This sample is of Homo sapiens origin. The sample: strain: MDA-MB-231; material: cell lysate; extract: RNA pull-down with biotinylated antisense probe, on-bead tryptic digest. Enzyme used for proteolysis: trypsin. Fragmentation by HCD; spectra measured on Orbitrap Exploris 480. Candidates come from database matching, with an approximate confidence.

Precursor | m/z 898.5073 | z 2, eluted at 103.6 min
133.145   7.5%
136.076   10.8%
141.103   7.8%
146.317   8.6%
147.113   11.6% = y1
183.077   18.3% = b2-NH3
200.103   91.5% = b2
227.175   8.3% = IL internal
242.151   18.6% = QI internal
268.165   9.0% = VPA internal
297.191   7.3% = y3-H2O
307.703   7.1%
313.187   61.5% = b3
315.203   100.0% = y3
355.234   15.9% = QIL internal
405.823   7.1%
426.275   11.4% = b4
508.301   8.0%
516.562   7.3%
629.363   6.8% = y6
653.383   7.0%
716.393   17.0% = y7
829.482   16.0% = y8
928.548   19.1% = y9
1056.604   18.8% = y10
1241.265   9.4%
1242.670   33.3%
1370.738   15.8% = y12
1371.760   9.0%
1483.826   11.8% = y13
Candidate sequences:
- AQILQWQVLSNTVPAK [99%]
PTMs: none | Molecular formula: C82H134N22O23 | Theoretical neutral mass: 1794.9992 Da | Matched intensity: 79% | Cleavages seen: 10 of 15 | From protein: Kappa-casein (CSN3, P02668) | Protein positions: 92-107 | Taxon: Bos taurus | Precursor neutral mass: 1795.000 Da | Peptide ends: one end was not made by the enzyme | Residues the ladder does not order: A1-Q2, Q5-W6, N11-V13, P14-A15